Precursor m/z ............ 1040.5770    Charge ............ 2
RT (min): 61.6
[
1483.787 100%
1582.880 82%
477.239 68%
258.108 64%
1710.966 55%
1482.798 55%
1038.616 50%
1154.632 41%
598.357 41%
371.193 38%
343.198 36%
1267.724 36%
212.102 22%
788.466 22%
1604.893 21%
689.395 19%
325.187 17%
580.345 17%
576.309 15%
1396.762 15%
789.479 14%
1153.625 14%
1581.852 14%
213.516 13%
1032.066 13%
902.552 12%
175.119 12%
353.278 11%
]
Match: EAGIKVSEIDHIVLVGGSTR
Confidence: 0.99
Modified residues: none | Formula: C90H154N26O30 | Precursor mass error: +3.4 ppm | Intensity explained: 52% | Backbone bonds with an ion: 11 of 19 | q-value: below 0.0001 | Precursor neutral mass: 2079.139 Da
Ion assignments: y1 = 175.119; y5 = 477.239; y6 = 576.309; y7 = 689.395; y8 = 788.466; y10 = 1038.616; y11 = 1153.625; y14 = 1482.798; y15 = 1581.852; b3 = 258.108; b4 = 371.193; b6 = 598.357; b6-H2O = 580.345; a4 = 343.198; precursor-NH3^2 = 1032.066

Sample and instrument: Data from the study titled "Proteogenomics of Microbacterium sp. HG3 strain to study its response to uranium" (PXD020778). The sample under study is from Microbacterium sp. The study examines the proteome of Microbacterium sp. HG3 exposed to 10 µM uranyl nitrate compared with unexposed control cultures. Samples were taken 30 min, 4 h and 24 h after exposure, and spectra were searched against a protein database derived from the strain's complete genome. Experimental condition: strain: HG3. The enzyme used for digestion was trypsin. MS instrument: Q Exactive HF.